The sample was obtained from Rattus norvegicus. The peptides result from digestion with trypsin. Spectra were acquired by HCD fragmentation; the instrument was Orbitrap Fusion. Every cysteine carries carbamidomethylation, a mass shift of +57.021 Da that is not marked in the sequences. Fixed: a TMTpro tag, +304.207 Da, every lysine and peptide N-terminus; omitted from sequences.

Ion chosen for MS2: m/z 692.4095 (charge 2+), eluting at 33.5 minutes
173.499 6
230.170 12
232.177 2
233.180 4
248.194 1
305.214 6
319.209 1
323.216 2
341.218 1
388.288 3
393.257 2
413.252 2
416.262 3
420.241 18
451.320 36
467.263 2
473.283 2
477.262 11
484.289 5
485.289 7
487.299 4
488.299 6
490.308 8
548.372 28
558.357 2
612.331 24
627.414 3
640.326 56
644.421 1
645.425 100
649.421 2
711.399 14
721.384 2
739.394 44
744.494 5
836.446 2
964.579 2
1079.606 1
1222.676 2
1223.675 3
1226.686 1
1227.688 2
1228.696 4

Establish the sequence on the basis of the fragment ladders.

The precursor m/z of 692.4095 at charge 2+ translates to a neutral mass of 1382.804 Da.

Starting from water plus a proton (19.018), the y series reads from the C-terminus:
y1 451.320: +432.302 = K(+304.21)
y2 548.372: +97.052 = P
y3 645.425: +97.053 = P
y4 744.494: +99.069 = V
y6 964.579: +220.085 = a gap (could be G + Y, in either order)
From the last y ion up to MH+: 419.23 = D with the terminal +304.21

b series | from N-terminus | start H+ (1.007):
b1 420.241: +419.234 = D with the terminal +304.21
b2 477.262: +57.021 = G
b3 640.326: +163.064 = Y
b4 739.394: +99.068 = V
b5 836.446: +97.052 = P
The gap from the last b ion to the whole peptide (MH+, less water) is 529.36, which corresponds to a gap (could be K(+304.21) + P, in either order)

The matching sequence is DGYVPPK, which has a calculated mass of 1382.805 Da.

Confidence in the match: secure, 99%
Peak identities: 645.425 -> y3, 640.326 -> b3, 739.394 -> b4, 451.320 -> y1, 548.372 -> y2, 612.331 -> a3, 420.241 -> b1, 711.399 -> a4, 477.262 -> b2, 305.214 -> whole tag, 744.494 -> y4, 627.414 -> y3-H2O, 836.446 -> b5, 964.579 -> y6, 721.384 -> b4-H2O